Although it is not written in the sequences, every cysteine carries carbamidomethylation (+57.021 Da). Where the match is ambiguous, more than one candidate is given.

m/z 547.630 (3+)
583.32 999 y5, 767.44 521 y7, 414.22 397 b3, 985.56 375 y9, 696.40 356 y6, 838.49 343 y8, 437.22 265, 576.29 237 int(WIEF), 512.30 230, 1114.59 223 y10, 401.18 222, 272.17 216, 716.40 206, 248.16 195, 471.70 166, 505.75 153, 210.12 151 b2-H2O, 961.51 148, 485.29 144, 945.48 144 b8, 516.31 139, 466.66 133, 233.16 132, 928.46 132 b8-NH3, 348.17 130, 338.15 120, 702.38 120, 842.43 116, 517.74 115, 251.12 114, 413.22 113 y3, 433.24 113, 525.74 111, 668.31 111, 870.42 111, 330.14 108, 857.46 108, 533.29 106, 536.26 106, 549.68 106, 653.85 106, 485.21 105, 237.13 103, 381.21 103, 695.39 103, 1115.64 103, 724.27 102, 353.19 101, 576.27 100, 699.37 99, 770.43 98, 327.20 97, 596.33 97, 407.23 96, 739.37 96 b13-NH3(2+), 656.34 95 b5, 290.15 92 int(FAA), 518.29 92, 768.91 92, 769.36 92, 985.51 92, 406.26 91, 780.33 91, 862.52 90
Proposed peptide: NIWIEFAALAVEHK
Probability correct: 99%
Modifications: none
Theoretical neutral mass: 1639.8722 Da
Residues whose order the peaks leave open: N1-W3, A10-V11, E12-K14

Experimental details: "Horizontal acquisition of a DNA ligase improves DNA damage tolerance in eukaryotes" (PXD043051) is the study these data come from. Organism: Adineta vaga. Sample conditions: material: whole animal soluble protein extract. The peptides come from proteins digested with trypsin. The instrument used was timsTOF Pro.